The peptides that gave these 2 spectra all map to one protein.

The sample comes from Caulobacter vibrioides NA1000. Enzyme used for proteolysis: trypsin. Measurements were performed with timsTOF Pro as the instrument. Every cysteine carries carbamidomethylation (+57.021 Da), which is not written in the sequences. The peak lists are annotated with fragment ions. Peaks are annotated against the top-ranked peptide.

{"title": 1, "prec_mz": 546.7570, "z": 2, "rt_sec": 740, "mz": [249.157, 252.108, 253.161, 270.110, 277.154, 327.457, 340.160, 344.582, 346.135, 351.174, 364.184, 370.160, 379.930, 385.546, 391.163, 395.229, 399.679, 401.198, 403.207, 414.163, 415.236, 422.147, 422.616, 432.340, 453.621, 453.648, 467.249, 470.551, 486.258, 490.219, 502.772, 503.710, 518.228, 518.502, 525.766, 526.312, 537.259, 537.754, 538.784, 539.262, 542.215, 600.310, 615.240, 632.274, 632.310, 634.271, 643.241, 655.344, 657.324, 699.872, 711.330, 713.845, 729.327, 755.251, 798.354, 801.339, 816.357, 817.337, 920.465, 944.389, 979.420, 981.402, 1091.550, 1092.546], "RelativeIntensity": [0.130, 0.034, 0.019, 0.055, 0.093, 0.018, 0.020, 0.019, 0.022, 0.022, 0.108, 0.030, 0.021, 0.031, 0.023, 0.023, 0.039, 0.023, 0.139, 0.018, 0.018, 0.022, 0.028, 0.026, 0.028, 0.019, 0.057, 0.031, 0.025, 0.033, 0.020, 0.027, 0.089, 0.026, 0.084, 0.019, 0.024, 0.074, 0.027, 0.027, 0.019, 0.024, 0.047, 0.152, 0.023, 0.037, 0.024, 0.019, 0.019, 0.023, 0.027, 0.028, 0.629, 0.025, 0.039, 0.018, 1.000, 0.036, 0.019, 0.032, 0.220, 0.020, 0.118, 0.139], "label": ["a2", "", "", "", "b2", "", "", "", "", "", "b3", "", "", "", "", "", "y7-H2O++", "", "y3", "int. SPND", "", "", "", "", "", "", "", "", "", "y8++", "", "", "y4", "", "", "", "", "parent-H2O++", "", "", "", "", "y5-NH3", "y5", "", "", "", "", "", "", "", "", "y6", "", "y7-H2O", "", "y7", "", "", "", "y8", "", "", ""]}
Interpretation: IYSPNDNNR [99%]

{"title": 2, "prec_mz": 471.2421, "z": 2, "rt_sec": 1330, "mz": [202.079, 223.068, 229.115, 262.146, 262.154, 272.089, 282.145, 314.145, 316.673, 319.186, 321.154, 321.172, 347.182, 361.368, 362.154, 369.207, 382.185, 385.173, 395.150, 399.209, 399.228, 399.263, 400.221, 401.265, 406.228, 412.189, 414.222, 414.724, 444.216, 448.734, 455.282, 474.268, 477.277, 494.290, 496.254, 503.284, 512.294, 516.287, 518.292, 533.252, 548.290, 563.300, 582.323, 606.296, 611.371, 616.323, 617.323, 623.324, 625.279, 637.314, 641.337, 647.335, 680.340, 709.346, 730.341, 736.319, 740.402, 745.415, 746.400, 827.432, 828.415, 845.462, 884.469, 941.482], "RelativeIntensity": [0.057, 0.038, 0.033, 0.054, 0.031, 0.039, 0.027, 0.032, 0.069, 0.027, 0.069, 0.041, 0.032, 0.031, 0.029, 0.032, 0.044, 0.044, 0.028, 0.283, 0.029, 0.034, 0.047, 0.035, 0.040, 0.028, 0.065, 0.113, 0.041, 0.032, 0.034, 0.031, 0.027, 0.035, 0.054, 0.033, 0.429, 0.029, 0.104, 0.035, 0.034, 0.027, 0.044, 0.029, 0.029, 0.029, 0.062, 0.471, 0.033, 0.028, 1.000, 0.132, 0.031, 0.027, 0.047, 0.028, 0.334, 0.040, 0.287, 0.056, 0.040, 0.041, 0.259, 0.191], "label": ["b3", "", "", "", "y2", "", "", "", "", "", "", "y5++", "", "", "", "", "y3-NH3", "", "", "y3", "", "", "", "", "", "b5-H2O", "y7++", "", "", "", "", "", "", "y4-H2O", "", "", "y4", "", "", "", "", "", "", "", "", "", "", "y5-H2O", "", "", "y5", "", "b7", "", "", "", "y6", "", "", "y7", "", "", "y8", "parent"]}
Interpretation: GGSVELHSR [99%]

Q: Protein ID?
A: TonB-dependent outer membrane channel HutA (hutA, A0A0H3CA06).

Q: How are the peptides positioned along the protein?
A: IYSPNDNNR (261-269), GGSVELHSR (366-374).

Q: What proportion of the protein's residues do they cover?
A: A total of 18 of 733 residues (2%).